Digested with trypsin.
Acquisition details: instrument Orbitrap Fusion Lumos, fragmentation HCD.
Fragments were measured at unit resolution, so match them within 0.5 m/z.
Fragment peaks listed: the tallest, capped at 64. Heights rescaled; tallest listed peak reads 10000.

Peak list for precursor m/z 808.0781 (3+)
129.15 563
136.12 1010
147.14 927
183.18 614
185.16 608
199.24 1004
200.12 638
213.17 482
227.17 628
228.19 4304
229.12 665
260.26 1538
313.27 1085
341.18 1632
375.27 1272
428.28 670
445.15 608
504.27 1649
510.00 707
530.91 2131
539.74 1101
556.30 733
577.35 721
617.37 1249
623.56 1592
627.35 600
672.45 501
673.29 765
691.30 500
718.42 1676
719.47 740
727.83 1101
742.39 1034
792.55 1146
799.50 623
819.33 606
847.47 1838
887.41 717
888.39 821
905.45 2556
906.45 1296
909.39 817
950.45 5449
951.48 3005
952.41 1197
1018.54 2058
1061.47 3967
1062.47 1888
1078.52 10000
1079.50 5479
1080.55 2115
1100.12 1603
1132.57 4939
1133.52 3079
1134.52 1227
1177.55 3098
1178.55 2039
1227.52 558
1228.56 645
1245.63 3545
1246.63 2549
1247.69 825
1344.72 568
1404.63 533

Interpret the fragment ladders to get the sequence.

Since the precursor at m/z 808.0781 has charge 3+, its neutral mass is 2421.212 Da.

Start at 19.018 (water plus a proton) and follow the y series from the C-terminus:
y1 147.14: +128.12 = K/Q
y2 260.26: +113.12 = L/I
y3 375.27: +115.01 = D
y4 504.27: +129.00 = E
y5 617.37: +113.10 = L/I
y6 718.42: +101.05 = T
y7 847.47: +129.05 = E
y8 950.45: +102.98 = C
y9 1078.52: +128.07 = K/Q
y10 1177.55: +99.03 = V
y12 1404.63: +227.08 = a gap, perhaps A + R, or K/Q + V, or L/I + N
The gap from the last y ion to the whole peptide (MH+) is 1017.59, which corresponds to an unresolved gap

The b series goes from the N-terminus, and its starting value is a proton (1.007):
b ion 228.19: +227.18 = a gap, perhaps A + R, or K/Q + V, or L/I + N
b ion 341.18: +112.99 = L/I
b ion 428.28: +87.10 = S
b ion 556.30: +128.02 = K/Q
b ion 627.35: +71.05 = A
b ion 742.39: +115.04 = D
b ion 905.45: +163.06 = Y
b ion 1018.54: +113.09 = L/I
b ion 1132.57: +114.03 = N
b ion 1245.63: +113.06 = L/I
b ion 1344.72: +99.09 = V

These steps get as far as (227.18 Da)LS(K/Q)ADYLNLV(K/Q)CETLEDL(K/Q), leaving the gaps open. Any L could be I.

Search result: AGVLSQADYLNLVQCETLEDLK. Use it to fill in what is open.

AGV accounts for the 227.18 gap (calc. 227.127).
The peptide's calculated mass is 2421.210 Da.

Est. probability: 99%
Peak assignments: y9 (1078.52), y9 isotope (1079.50), y8 (950.45), b11 (1132.57), b3 (228.19), y9-NH3 (1061.47), b12 (1245.63), y10 (1177.55), b11 isotope (1133.52), y8 isotope (951.48), b9 (905.45), b12 isotope (1246.63), b10 (1018.54), y10 isotope (1178.55), y9-NH3 isotope (1062.47), y7 (847.47), y6 (718.42), y4 (504.27), b4 (341.18), b12 2+ (623.56), y2 (260.26), b9 isotope (906.45), y3 (375.27), y5 (617.37), y9 2+ (539.74), b14-H2O 2+ (727.83), a4 (313.27), b8 (742.39), imm(Y) (136.12), y1 (147.14), b9-NH3 (888.39), y6 isotope (719.47), b6 (556.30), b9-H2O (887.41), b5 (428.28), b12-NH3 (1228.56), b7 (627.35), b13 (1344.72), y12 (1404.63)